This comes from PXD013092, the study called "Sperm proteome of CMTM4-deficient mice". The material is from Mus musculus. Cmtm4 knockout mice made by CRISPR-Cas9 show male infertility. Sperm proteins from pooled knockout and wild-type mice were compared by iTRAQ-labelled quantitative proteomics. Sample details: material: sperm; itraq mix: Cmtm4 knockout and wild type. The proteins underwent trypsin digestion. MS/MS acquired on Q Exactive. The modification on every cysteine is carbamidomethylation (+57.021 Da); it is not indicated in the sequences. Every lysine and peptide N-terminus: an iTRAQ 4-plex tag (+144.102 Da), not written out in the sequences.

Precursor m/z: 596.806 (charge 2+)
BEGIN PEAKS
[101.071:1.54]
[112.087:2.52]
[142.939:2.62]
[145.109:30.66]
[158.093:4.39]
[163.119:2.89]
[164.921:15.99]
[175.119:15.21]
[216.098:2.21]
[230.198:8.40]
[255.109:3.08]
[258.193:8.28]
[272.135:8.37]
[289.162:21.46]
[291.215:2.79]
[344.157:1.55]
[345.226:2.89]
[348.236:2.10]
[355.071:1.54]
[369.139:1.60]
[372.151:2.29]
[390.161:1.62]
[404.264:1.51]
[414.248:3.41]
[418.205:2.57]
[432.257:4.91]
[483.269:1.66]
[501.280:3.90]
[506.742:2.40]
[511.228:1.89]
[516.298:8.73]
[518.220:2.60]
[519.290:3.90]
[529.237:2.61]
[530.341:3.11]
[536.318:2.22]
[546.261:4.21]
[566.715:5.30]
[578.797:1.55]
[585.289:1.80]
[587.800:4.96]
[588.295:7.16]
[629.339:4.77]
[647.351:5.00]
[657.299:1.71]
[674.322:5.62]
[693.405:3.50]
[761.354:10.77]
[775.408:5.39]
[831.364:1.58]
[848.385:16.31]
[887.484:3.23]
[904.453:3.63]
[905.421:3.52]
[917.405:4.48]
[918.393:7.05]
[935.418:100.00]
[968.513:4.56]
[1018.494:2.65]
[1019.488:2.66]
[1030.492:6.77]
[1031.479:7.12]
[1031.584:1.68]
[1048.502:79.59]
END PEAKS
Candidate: ISSSQQENR
Posterior probability: 99%
Runners-up: none
Mods: only the fixed ones; Matched intensity: 64%; Backbone bonds with an ion: 8 of 8; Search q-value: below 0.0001; Protein: Cation channel sperm-associated targeting subunit tau (C2cd6, A0A5F8MPU3); Protein positions: 527-535; Order not fixed by the main ion series: none
Peak annotations: immonium Q at 101.07, immonium R-NH3 at 112.09, intact tag at 145.11, y1-NH3 at 158.09, y1 at 175.12, internal SQ at 216.10, a1 at 230.20, b1 at 258.19, y2-NH3 at 272.14, y2 at 289.16, internal SQQ at 344.16, b2 at 345.23, internal QEN at 372.15, internal SSSQ at 390.16, a3 at 404.26, b3-H2O at 414.25, y3 at 418.21, b3 at 432.26, b4-H2O at 501.28, b4 at 519.29, y4-NH3 at 529.24, y4 at 546.26, parent-H2O^2 at 587.80, parent-NH3^2 at 588.30, b5-H2O at 629.34, b5 at 647.35, y5-NH3 at 657.30, y5 at 674.32, y6 at 761.35, b6 at 775.41, y7-NH3 at 831.36, y7 at 848.39, b7 at 904.45, y8-H2O at 917.41, y8-NH3 at 918.39, y8 at 935.42, b8 at 1018.49